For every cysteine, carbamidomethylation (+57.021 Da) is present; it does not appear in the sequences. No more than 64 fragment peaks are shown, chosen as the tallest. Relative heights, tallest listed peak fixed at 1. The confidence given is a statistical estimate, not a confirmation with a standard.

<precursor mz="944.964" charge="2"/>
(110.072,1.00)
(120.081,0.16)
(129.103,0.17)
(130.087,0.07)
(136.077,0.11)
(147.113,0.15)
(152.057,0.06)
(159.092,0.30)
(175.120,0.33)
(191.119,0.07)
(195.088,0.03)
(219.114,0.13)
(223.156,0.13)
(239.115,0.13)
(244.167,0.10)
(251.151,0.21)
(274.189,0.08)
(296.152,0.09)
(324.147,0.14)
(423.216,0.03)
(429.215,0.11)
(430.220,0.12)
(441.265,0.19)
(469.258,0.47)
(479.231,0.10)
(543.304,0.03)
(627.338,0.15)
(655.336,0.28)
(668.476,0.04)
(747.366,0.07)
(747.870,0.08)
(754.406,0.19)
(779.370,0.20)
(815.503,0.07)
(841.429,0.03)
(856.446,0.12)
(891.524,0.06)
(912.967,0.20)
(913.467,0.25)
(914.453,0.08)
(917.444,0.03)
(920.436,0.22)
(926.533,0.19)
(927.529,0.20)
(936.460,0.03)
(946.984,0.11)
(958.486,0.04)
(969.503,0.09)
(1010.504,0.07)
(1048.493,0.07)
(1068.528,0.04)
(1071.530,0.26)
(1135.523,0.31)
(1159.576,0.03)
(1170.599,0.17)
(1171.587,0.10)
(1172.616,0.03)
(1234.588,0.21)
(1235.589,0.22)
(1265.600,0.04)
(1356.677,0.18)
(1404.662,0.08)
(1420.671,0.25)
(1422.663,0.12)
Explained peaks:
* 110.072 = Imm-H
* 120.081 = Imm-F
* 159.092 = Imm-W
* 175.120 = y1
* 191.119 = a2
* 219.114 = b2
* 223.156 = int(IH-CO)
* 251.151 = int(IH)
* 274.189 = y2
* 296.152 = int(HW-CO)
* 324.147 = int(HW)
* 423.216 = int(HWV)
* 441.265 = a4
* 469.258 = b4
* 627.338 = a5
* 655.336 = b5
* 747.366 = y12-CH4SO^2
* 747.870 = y12-CH4SO^2 13C
* 754.406 = b6
* 779.370 = y12^2
* 841.429 = b7
* 912.967 = precursor-CH4SO^2
* 913.467 = precursor-CH4SO^2 13C
* 920.436 = y7
* 936.460 = precursor-NH3^2
* 969.503 = b8
* 1048.493 = y8
* 1071.530 = y9-CH4SO
* 1135.523 = y9
* 1170.599 = y10-CH4SO
* 1234.588 = y10
* 1235.589 = y10 13C
* 1356.677 = y11-CH4SO
* 1420.671 = y11
Ranked matches:
  AFIHWVSQPLM[+15.9949]CEVR, 99%
PTMs: oxidation on M11 | Molecular formula: C85H129N23O22S2 | Cleavages seen: 9 of 14 | Source protein: Glutamine--tRNA ligase (QARS1, P47897) | Neutral mass: 1887.913 Da

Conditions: The material is from Homo sapiens. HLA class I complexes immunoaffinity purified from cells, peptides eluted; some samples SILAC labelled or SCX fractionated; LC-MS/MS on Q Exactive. Sample details: material: cells; extract: HLA class I bound peptides (immunoprecipitation); fraction: SCX fraction 3. The fragmentation method was HCD.